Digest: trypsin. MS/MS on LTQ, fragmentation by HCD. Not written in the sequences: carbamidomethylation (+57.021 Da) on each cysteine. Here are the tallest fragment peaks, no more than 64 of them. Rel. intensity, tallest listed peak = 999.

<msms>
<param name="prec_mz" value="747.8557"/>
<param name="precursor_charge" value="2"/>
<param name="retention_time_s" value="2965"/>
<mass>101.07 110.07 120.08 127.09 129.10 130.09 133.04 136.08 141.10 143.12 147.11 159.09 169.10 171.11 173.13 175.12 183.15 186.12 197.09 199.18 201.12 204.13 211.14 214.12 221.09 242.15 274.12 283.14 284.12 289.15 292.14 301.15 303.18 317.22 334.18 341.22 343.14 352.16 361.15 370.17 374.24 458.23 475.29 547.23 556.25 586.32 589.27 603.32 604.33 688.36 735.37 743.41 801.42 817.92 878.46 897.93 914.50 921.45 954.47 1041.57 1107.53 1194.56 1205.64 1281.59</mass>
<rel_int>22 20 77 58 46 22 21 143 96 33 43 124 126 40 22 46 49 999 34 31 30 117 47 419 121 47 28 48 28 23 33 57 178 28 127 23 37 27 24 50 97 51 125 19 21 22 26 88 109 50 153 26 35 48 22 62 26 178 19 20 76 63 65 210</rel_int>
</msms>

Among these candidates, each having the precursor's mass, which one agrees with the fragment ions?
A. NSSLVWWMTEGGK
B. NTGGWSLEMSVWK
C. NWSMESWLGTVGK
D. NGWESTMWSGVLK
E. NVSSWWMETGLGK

NVSSWWMETGLGK, listed as E.

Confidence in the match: very high, 99%
Annotated peaks: 129.10 -> y1-H2O | 130.09 -> y1-NH3 | 143.12 -> int. GL-CO | 147.11 -> y1 | 159.09 -> Imm-W | 171.11 -> int. GL | 186.12 -> a2 | 197.09 -> b2-NH3 | 204.13 -> y2 | 214.12 -> b2 | 274.12 -> int. SW | 283.14 -> b3-H2O | 284.12 -> b3-NH3 | 301.15 -> b3 | 317.22 -> y3 | 343.14 -> int. SSW-H2O | 361.15 -> int. SSW | 370.17 -> b4-H2O | 374.24 -> y4 | 475.29 -> y5 | 547.23 -> int. SSWW | 556.25 -> b5-H2O | 586.32 -> y6-H2O | 589.27 -> y10-NH3 2+ | 604.33 -> y6 | 735.37 -> y7 | 921.45 -> y8 | 1107.53 -> y9 | 1194.56 -> y10 | 1281.59 -> y11